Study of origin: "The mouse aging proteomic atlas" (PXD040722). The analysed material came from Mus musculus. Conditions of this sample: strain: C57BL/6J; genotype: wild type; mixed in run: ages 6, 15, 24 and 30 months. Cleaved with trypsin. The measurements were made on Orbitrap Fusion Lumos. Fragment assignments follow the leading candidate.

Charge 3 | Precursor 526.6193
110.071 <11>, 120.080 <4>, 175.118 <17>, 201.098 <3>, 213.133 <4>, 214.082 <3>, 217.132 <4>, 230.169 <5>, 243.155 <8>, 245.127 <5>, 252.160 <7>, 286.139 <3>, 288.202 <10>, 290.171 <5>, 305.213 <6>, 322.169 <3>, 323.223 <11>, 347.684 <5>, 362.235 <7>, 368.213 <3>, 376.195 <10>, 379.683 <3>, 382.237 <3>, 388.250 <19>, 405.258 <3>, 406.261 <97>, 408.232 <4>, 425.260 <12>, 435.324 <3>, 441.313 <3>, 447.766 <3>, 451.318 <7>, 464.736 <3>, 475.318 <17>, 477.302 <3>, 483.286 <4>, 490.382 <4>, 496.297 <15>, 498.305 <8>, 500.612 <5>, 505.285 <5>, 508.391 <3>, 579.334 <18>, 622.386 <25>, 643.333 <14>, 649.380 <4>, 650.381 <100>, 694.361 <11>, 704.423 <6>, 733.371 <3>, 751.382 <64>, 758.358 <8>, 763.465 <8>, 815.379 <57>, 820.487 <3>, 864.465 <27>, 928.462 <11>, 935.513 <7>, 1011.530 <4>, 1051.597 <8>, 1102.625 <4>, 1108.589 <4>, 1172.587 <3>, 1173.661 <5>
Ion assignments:
ion	m/z
Imm-H	110.07
Imm-F	120.08
y1	175.12
y3(2+)	213.13
int. PF-28	217.13
int. PF	245.13
int. LGD	286.14
y2	288.20
y5-64(2+)	290.17
tag ion	305.21
y5(2+)	322.17
y6-64(2+)	347.68
y6(2+)	379.68
b1	406.26
y3-17	408.23
y3	425.26
y8(2+)	464.74
a2	475.32
y4	496.30
precursor-64(3+)	505.29
y5-64	579.33
a3	622.39
y5	643.33
b3	650.38
y6-64	694.36
y7-64	751.38
y6	758.36
b4	763.47
y7	815.38
b5	820.49
y8-64	864.47
y8	928.46
b6	935.51
y9-64	1011.53
y10-64	1108.59
y10	1172.59
ID: [TMTpro]-TPFLGDM[Oxidation]AHIR
Probability: 0.99
Modified residues: a TMTpro tag on the N-terminus and oxidation on M7 | Monoisotopic mass: 1576.8356 Da | Backbone bonds with an ion: 9 of 10 | From protein: 5'-nucleotidase domain containing 2 (Nt5dc2, A0A2I3BR81) | Location: 543-553 | Precursor neutral mass: 1576.836 Da | Residues whose order the peaks leave open: P2-F3